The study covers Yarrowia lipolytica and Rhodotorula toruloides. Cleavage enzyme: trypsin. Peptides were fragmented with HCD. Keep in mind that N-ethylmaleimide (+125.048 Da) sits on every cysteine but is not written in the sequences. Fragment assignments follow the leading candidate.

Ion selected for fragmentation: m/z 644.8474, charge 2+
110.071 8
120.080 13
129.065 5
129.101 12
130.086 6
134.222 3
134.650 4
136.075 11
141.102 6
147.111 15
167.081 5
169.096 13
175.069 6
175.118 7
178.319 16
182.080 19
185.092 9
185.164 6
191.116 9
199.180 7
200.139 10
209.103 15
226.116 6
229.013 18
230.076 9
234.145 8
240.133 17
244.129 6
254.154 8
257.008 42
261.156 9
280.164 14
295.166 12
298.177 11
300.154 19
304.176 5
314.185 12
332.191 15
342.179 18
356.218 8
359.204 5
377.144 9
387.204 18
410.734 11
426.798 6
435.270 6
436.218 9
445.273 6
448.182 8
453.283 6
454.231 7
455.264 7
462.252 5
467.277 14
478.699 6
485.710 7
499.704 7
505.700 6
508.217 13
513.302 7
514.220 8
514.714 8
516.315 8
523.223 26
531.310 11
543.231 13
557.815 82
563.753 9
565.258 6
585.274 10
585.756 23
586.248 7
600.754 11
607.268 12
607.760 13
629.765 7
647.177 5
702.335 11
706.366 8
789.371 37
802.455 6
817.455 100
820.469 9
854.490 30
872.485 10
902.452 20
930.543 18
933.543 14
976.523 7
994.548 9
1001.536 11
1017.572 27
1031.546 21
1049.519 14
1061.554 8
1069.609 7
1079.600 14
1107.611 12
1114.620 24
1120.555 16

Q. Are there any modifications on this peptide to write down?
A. Nope.

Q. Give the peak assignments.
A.
817.455: y7
557.815: y10(2+)
1017.572: y9
1114.620: y10
182.080: y1
930.543: y8
280.164: int(PSL-18)
1107.611: b11
295.166: y2
136.075: Imm-Y
298.177: int(PSL)
994.548: b10
454.231: b5-18
976.523: b10-18
175.069: b2
244.129: a3

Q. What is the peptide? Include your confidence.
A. SSPSLPRPATLY
Probability correct: 99%